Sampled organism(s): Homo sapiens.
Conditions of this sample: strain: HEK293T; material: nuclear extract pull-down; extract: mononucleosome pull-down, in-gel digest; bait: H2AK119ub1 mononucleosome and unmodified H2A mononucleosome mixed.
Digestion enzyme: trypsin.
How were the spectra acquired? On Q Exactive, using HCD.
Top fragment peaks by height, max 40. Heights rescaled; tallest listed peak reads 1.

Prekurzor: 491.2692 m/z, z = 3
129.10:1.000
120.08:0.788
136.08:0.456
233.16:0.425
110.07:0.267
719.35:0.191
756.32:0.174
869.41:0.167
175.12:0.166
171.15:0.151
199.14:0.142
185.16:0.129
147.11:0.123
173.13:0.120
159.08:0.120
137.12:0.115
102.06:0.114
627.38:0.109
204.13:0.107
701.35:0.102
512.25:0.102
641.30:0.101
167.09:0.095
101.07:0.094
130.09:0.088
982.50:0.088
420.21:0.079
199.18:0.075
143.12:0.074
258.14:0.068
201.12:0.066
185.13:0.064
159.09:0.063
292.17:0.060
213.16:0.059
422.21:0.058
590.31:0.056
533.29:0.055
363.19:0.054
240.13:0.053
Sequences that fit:
- YKVVIIDEAHER, secure
Modifications: none
Monoisotopic mass: 1470.7831 Da
Mass error: +1.8 ppm
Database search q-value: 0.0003
Taxon: Homo sapiens
Residues whose order the peaks leave open: Y1-K2, A9-E11
Interpreted peaks: imm. Y (136.08), imm. H (110.07), y6 (756.32), y7 (869.41), y1 (175.12), imm. E (102.06), y4 (512.25), y5 (641.30), y8 (982.50), b2 (292.17)